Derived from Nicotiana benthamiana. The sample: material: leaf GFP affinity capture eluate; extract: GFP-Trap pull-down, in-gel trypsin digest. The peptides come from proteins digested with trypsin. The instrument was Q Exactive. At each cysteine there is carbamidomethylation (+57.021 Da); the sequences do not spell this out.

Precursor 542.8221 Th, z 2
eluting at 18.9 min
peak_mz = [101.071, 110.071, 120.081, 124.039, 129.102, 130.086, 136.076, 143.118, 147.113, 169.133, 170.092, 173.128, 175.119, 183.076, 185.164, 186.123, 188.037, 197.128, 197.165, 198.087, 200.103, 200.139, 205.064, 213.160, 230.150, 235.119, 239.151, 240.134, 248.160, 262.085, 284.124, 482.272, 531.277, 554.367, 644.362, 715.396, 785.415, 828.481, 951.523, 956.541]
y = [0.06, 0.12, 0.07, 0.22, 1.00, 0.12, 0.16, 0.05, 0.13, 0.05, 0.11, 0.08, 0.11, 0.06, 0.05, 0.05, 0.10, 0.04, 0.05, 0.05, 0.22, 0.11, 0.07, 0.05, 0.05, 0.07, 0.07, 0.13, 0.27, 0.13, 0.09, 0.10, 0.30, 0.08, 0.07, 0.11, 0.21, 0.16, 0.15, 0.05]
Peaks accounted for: y1 = 147.113, y2 = 248.160, y5 = 531.277, y6 = 644.362, y7 = 715.396, y8 = 828.481, y9 = 956.541, b5 = 554.367, y1-H2O = 129.102, y1-NH3 = 130.086, y2-H2O = 230.150, b2-H2O = 239.151, b2-NH3 = 240.134, internal-PAD = 284.124, immonium Q = 101.071
Call: KQLALPADTK (99%)
Modifications: none | Elemental formula: C48H85N13O15 | Calculated mass: 1083.6288 Da | Precursor error: +0.8 ppm | Backbone bonds with an ion: 7 of 9 | Source protein: Acyl carrier protein (LOC104218654, A0A1U7VMB2) | Neutral mass: 1083.630 Da | Residues the ladder does not order: P6-D8